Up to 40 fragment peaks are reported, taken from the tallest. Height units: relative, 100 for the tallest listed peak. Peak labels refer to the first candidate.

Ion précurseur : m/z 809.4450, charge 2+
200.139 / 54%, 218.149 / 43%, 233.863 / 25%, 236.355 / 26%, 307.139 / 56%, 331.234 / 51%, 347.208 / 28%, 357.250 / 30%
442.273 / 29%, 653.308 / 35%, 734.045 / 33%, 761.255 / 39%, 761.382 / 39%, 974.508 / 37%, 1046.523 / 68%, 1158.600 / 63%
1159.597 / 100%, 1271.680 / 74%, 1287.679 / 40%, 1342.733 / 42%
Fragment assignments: 1159.597 is b10 | 1271.680 is y11 | 1046.523 is b9 | 1158.600 is y10 | 200.139 is y2-H2O | 331.234 is y3 | 218.149 is y2 | 1342.733 is y12 | 1287.679 is b11 | 442.273 is b4-H2O | 347.208 is b3
Interpretation: KFALNDDEILQLAK (99%)
Elemental formula: C73H120N18O23
Error: -1.2 ppm
Explained intensity: 65%
Species: Aquifex aeolicus
Precursor neutral mass: 1616.875 Da

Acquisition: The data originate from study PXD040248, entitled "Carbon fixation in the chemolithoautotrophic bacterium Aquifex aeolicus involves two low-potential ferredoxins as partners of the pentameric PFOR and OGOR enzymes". This one is from Aquifex aeolicus. Experimental condition: strain: VF5; material: cells; medium: SME mineral medium with H2/CO2 and thiosulfate; time: late exponential phase; extract: soluble fraction. Proteins were cut into peptides with trypsin. Which instrument and fragmentation? Q Exactive and HCD.